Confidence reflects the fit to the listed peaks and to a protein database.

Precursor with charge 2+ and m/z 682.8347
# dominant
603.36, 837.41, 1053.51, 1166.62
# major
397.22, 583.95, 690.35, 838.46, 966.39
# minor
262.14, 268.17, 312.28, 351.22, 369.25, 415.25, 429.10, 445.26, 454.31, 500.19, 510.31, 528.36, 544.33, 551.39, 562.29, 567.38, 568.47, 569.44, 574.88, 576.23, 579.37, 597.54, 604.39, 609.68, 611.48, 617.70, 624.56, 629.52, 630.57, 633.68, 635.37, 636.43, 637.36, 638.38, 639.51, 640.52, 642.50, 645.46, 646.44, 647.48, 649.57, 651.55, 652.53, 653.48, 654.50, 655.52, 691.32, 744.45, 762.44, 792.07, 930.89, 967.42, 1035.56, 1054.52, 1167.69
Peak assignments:
  262.14 y2
  603.36 y5
  690.35 y6
  837.41 y7
  966.39 y8
  1053.51 y9
  1166.62 y10
  583.95 y10++
  312.28 b3
  528.36 b5
  762.44 b7
  510.31 b5-H2O
  744.45 b7-H2O
  604.39 y5 isotope
  691.32 y6 isotope
  838.46 y7 isotope
  967.42 y8 isotope
  1054.52 y9 isotope
  1167.69 y10 isotope
Likeliest peptide: VVISEFSPEDDK
Estimated confidence: secure, 99%
Modified residues: none | Calculated mass: 1363.6507 Da | Precursor error: +3.0 ppm | Matched intensity: 57% | Cleavages seen: 7 of 11 | Protein: Uncharacterized protein (mhp493, Q600G2) | Measured neutral mass: 1363.655 Da | Peptide ends: one end was not made by the enzyme | Order not fixed by the main ion series: P8-D10, D11-K12

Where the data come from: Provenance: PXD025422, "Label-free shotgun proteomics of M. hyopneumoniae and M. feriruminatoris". The study's record names Mesomycoplasma hyopneumoniae 232 and Mycoplasma feriruminatoris. Washed cell pellets lysed in urea or SDS (FASP) buffer, reduced, alkylated, digested with Lys-C then trypsin, C18 desalted; nanoLC C18 120 min gradient on LTQ-Orbitrap Velos Pro, positive DDA top-20 CID. The sample: strain: 232; material: cells; medium: Hayflick medium without glucose with 0.5% sodium pyruvate; time: 48 h growth. The proteins underwent trypsin digestion. MS instrument: LTQ Orbitrap Velos | fragmentation: CID. Fragment tolerance: 0.5 m/z.